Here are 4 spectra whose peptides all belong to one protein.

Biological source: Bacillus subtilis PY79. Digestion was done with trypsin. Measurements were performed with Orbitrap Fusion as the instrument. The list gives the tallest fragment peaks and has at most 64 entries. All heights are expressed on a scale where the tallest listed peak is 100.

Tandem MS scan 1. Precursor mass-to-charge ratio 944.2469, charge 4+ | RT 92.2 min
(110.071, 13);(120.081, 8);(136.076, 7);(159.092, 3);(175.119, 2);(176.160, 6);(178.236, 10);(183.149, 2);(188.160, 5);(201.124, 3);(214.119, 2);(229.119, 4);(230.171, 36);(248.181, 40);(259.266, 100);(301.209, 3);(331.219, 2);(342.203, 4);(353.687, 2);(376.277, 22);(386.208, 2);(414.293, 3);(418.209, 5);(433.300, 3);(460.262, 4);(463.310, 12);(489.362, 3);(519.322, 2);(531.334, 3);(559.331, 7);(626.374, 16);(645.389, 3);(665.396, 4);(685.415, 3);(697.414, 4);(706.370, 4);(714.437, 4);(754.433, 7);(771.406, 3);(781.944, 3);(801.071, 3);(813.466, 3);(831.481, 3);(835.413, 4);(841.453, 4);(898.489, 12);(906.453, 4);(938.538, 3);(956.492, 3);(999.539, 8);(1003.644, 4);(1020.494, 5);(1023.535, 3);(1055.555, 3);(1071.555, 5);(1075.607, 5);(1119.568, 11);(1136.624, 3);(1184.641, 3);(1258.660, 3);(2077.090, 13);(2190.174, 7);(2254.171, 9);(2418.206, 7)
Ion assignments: {"376.277": "y1", "463.310": "y2", "626.374": "y3", "697.414": "y4", "754.433": "y5", "898.489": "y7", "999.539": "y8", "1023.535": "y25+++", "331.219": "b1", "460.262": "b2", "559.331": "b3", "706.370": "b4", "835.413": "b5", "906.453": "b6", "1020.494": "b7", "1119.568": "b8", "1071.555": "b16++", "1184.641": "b18++", "956.492": "b7-CH4SO", "531.334": "a3", "1258.660": "precursor+++", "386.208": "int. ANVT", "120.081": "imm(F)", "136.076": "imm(Y)", "230.171": "tag ion"}
Potential peptides:
1. [+229.1629]-TEVM[+15.9949]EANVTGTGGYK[+229.1629]EIIFM[+15.9949]ITGSGAYSK[+229.1629], 0.99

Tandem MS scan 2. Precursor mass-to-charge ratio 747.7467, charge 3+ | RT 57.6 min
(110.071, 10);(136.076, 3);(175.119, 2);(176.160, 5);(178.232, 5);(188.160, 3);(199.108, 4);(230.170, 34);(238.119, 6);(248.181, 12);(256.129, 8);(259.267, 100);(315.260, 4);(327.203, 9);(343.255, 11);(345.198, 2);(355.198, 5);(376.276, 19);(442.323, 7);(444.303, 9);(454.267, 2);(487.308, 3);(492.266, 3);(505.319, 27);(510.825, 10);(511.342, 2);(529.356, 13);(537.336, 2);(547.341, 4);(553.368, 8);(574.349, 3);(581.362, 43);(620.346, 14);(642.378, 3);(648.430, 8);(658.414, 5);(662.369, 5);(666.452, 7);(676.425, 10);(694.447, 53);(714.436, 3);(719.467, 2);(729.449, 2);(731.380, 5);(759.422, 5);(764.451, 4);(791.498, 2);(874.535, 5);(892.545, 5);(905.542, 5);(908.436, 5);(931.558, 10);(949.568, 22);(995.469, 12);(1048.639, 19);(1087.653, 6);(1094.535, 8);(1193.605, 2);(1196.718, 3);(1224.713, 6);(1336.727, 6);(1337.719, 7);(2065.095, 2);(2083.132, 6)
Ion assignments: {"376.276": "y1", "505.319": "y2", "620.346": "y3", "908.436": "y5", "995.469": "y6", "1094.535": "y7", "1193.605": "y8", "343.255": "b1", "444.303": "b2", "581.362": "b3", "694.447": "b4", "791.498": "b5", "892.545": "b6", "949.568": "b7", "1048.639": "b8", "487.308": "y2-H2O", "731.380": "y4-NH3", "874.535": "b6-H2O", "931.558": "b7-H2O", "315.260": "a1", "553.368": "a3", "666.452": "a4", "199.108": "int. PT", "238.119": "int. PTG-H2O", "256.129": "int. PTG", "355.198": "int. PTGV", "454.267": "int. PTGVV", "110.071": "imm(H)", "230.170": "tag ion"}
Potential peptides:
1. [+229.1629]-LTHLPTGVVVSC[+57.0215]QDEK[+229.1629], 0.99

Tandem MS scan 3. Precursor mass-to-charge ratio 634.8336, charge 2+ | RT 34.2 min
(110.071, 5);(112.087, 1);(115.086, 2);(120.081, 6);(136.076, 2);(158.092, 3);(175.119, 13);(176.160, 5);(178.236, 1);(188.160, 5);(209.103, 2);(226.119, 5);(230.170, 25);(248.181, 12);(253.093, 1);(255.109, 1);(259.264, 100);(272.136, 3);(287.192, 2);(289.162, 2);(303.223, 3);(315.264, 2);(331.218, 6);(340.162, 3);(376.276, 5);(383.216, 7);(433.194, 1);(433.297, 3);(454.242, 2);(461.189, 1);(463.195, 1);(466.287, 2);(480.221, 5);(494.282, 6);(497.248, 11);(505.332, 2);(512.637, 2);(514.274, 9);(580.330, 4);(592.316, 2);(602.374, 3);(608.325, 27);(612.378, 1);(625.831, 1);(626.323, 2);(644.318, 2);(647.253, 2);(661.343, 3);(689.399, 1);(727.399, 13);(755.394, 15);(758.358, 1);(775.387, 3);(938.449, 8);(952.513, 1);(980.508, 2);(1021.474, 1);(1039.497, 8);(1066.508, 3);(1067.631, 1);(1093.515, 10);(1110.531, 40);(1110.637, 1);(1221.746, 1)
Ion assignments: {"175.119": "y1", "289.162": "y2", "514.274": "y4", "661.343": "y5", "775.387": "y6", "938.449": "y7", "331.218": "b1", "494.282": "b2", "608.325": "b3", "755.394": "b4", "980.508": "b6", "158.092": "y1-NH3", "272.136": "y2-NH3", "497.248": "y4-NH3", "644.318": "y5-NH3", "758.358": "y6-NH3", "303.223": "a1", "466.287": "a2", "580.330": "a3", "727.399": "a4", "952.513": "a6", "625.831": "precursor-H2O++", "626.323": "precursor-NH3++", "340.162": "int. PQN", "112.087": "imm(R-NH3)", "120.081": "imm(F)", "136.076": "imm(Y)", "230.170": "tag ion"}
Potential peptides:
1. [+229.1629]-TYNFPQNR, 0.99

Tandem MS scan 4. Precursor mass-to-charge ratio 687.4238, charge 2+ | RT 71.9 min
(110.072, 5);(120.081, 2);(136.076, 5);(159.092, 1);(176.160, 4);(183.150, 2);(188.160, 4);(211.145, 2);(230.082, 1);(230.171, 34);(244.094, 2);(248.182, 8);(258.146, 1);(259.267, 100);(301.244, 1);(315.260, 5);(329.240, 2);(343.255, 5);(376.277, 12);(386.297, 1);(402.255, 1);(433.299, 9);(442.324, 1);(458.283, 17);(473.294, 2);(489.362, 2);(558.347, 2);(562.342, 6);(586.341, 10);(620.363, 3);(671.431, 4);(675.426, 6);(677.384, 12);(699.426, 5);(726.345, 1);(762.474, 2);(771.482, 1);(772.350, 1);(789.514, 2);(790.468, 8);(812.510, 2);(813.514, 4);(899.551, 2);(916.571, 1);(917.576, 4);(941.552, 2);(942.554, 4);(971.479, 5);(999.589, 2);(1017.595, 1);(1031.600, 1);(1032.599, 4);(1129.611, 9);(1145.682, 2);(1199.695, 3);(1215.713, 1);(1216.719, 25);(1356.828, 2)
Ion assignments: {"376.277": "y1", "433.299": "y2", "562.342": "y3", "675.426": "y4", "916.571": "y6", "1031.600": "y7", "343.255": "b1", "458.283": "b2", "586.341": "b3", "699.426": "b4", "812.510": "b5", "941.552": "b6", "771.482": "y5-NH3", "899.551": "y6-NH3", "315.260": "a1", "558.347": "a3", "671.431": "a4", "230.171": "tag ion"}
Potential peptides:
1. [+229.1629]-LDQILEGK[+229.1629], 0.99

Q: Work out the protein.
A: Peptide chain release factor 1 (prfA, P45872).

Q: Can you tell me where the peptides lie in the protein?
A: TEVMEANVTGTGGYKEIIFMITGSGAYSK (145-173), LTHLPTGVVVSCQDEK (244-259), TYNFPQNR (307-314), LDQILEGK (327-334).

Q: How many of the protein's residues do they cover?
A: covered=61; length=356 residues; coverage=17%